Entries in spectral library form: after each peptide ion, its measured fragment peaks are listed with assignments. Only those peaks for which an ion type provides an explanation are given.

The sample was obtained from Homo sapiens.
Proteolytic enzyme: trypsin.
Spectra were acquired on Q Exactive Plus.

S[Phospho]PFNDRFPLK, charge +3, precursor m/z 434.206
120.08	696	imm(F)
129.10	776	y1-H2O
130.09	999	y1-NH3
147.11	896	y1
167.08	183	b2-H3PO4
217.13	501	int PF-CO
245.13	83	int PF
260.20	157	y2
314.15	535	b3-H3PO4
330.71	60	y5 2+
350.16	156	b6-H3PO4 2+
357.25	271	y3
378.54	359	y9 3+
386.18	67	int NDR
401.55	77	parent-H3PO4 3+
401.88	79	parent-H3PO4 3+ isotope
445.25	996	y7 2+
472.23	82	b8-H3PO4 2+
504.32	64	y4
510.27	53	y8-NH3 2+
518.78	832	y8 2+
533.24	311	int FNDR
630.30	141	int PFNDR
660.42	152	y5
777.37	274	int PFNDRF
889.48	857	y7
1036.56	306	y8
Estimated probability: 0.99

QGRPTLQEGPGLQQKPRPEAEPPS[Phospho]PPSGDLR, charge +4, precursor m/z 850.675
175.12	50	y1
288.20	567	y2
322.67	22	y6 2+
342.19	49	b3
362.11	51	int PPS[Phospho]
371.20	117	y7 2+
391.22	44	b7 2+
405.71	178	y8-H3PO4 2+
446.73	33	b8-H2O 2+
475.24	31	b9-H2O 2+
475.74	40	b9-NH3 2+
484.25	41	b9 2+
502.76	115	y10-H3PO4 2+
547.28	36	y5
551.75	292	y10 2+
561.29	85	b11 2+
617.83	53	b12 2+
644.33	172	y6
653.37	85	b6
741.39	561	y7
766.74	102	b21 3+
781.43	81	b7
799.08	128	b22 3+
810.41	60	y8-H3PO4
811.73	32	y22 3+
826.18	559	parent-H3PO4 4+
826.43	523	parent-H3PO4 4+ isotope
842.43	224	y16-H3PO4 2+
846.42	71	parent-NH3 4+
891.41	75	y16 2+
906.47	93	y17-H3PO4 2+
907.46	177	y9-H3PO4
910.47	193	b8
967.49	218	b9
970.50	117	y18-H3PO4 2+
1004.51	141	y10-H3PO4
1034.53	159	y19-H3PO4 2+
1091.07	60	y20-H3PO4 2+
1102.49	51	y10
1119.58	90	y21-H3PO4 2+
1121.57	48	b11
1140.59	302	b21-H2O 2+
1149.60	999	b21 2+
1168.10	127	y22-H3PO4 2+
1196.62	80	y23-H3PO4 2+
1234.65	62	b12
1281.16	189	b24-H3PO4 2+
Estimated probability: 0.99

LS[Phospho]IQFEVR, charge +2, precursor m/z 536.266
175.12	232	y1
183.11	368	b2-H3PO4
274.19	642	y2
403.23	179	y3
550.30	999	y4
678.35	665	y5
Estimated probability: 0.99

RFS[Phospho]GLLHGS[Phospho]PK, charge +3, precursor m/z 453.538
120.08	321	imm(F)
129.10	591	y1-H2O
130.08	111	y1-NH3
147.11	433	y1
226.16	243	y2-H2O
244.16	967	y2
254.14	175	y5-H3PO4 2+
303.12	469	y5 2+
304.18	185	b2
313.19	146	y3-H3PO4
359.67	77	y6 2+
362.08	58	int HGS[Phospho]
370.21	589	y4-H3PO4
373.20	177	b3-H3PO4
397.23	299	b7-H3PO4 2+
420.88	225	parent-H3PO4 3+
425.74	114	b8-H3PO4 2+
430.22	508	b4-H3PO4
507.27	391	y5-H3PO4
509.24	237	b9-H3PO4 2+
543.30	990	b5-H3PO4
605.25	284	y5
613.28	197	a5
641.28	177	b5
656.39	999	b6-H3PO4
Estimated probability: 0.99

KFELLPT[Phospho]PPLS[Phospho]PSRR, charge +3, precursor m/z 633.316
120.08	36	imm(F)
175.12	98	y1
258.16	187	y4 2+
292.66	16	y5-H3PO4 2+
390.20	115	int FEL
397.73	168	y7-H3PO4 2+
405.21	37	b3
446.26	999	y8-H3PO4 2+
486.24	28	y8-H2O 2+
495.25	312	y8 2+
515.30	48	y4
518.30	84	b4
585.29	141	y10-H3PO4 2+
603.38	97	a5
631.38	250	b5
794.46	122	y7-H3PO4
811.47	147	b7-H3PO4
Estimated probability: 0.99

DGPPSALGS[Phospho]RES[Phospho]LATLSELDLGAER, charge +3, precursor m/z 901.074
127.09	48	int GP-CO
155.08	48	int GP
175.12	162	y1
217.08	53	int SE
252.10	46	b3-H2O
270.11	132	b3
432.22	197	y4
436.18	51	b5-H2O
507.22	87	b6-H2O
545.30	635	y5
608.75	45	b12-H3PO4 2+
638.31	72	b7
643.31	65	y6-NH3
660.33	349	y6
773.41	413	y7
884.44	50	y8-H2O
971.48	65	y9-H2O
983.47	131	y18-H3PO4 2+
989.49	999	y9
1040.01	112	y19-H3PO4 2+
1075.53	94	y20-H3PO4 2+
1102.57	377	y10
1167.57	214	y22-H3PO4 2+
1203.62	320	y11
1274.66	161	y12
Estimated probability: 0.99